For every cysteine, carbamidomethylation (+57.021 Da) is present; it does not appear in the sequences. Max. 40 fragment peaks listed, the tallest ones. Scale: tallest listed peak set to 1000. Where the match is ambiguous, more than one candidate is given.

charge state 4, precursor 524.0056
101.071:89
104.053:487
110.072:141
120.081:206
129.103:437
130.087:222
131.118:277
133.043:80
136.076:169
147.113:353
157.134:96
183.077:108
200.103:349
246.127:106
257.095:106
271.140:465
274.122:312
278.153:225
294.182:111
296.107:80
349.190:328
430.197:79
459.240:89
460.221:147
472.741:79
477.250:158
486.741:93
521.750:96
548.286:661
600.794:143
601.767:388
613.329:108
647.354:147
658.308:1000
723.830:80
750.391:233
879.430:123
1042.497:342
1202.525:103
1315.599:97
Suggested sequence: ICYEHRLIDDMVAQAMK (0.99)
Source protein: Isocitrate dehydrogenase [NADP] cytoplasmic (Idh1, O88844)
Residues: 244-260
Residues the ladder does not order: I1-C2, Y3-R6, I8-D9
Peak assignments: y1 147.113; y2 278.153; y3 349.190; y4 477.250; y5 548.286; y6 647.354; b2 274.122; b6^2 430.197; b7^2 486.741; b9^2 600.794; b10 1315.599; b10^2 658.308; b11^2 723.830; y1-H2O 129.103; y1-NH3 130.087; y4-H2O 459.240; y4-NH3 460.221; a2 246.127; int AQ 200.103; int AQA 271.140; imm Q 101.071; imm M 104.053; imm H 110.072; imm C(cam) 133.043; imm Y 136.076

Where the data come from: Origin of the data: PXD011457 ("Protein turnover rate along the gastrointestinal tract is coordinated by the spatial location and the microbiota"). The sample was prepared from Mus musculus. The sample: fraction: SAX fraction pH 3. The digest was prepared with trypsin. Note that fragmentation was by HCD.